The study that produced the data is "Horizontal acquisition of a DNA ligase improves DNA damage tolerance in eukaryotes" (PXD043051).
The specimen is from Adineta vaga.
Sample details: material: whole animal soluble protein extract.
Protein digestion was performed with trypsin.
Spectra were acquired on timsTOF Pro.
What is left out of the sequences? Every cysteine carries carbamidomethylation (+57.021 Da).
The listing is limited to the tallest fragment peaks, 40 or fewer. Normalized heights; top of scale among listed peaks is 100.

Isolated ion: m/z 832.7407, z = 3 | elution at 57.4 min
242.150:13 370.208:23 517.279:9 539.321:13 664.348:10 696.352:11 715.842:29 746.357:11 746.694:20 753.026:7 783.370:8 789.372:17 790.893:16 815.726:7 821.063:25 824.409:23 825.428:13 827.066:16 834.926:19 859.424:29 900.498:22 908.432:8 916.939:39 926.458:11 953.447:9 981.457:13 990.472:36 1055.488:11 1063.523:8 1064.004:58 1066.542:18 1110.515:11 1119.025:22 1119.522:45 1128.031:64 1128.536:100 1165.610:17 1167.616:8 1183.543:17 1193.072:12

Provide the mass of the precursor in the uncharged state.
It comes to 2495.200 Da, via (m/z − 1.00728) × 3.

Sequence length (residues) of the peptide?
19 residues.

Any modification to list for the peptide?
Yep: deamidation on N6.

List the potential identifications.
LQQFFN[Deamidated]HHMFVLEQEEYKK
Match confidence: 98%

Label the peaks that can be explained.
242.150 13 b2
370.208 23 b3
517.279 9 b4
539.321 13 ?
664.348 10 b5
696.352 11 y5
715.842 29 b11++
746.357 11 ?
746.694 20 ?
753.026 7 ?
783.370 8 ?
789.372 17 ?
790.893 16 y12++
815.726 7 ?
821.063 25 ?
824.409 23 y6
825.428 13 ?
827.066 16 precursor-NH3+++
834.926 19 ?
859.424 29 y13++
900.498 22 ?
908.432 8 y14-NH3++
916.939 39 y14++
926.458 11 ?
953.447 9 y7
981.457 13 y15-H2O++
990.472 36 y15++
1055.488 11 y16-NH3++
1063.523 8 ?
1064.004 58 y16++
1066.542 18 y8
1110.515 11 ?
1119.025 22 y17-H2O++
1119.522 45 y17-NH3++
1128.031 64 y17++
1128.536 100 y17++ isotope
1165.610 17 y9
1167.616 8 ?
1183.543 17 y18-NH3++
1193.072 12 ?

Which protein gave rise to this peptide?
Myosin heavy chain (EDS130_LOCUS17796, A0A814KYG7, Adineta ricciae), residues 492 to 510 (other genes whose proteins hold it: 52).

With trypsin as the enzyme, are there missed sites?
1 skipped, after K18.

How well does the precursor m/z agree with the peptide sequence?
The error is +2.4 ppm relative to the theoretical m/z of 832.7387.

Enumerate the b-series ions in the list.
b2, b3, b4, b5 and b11.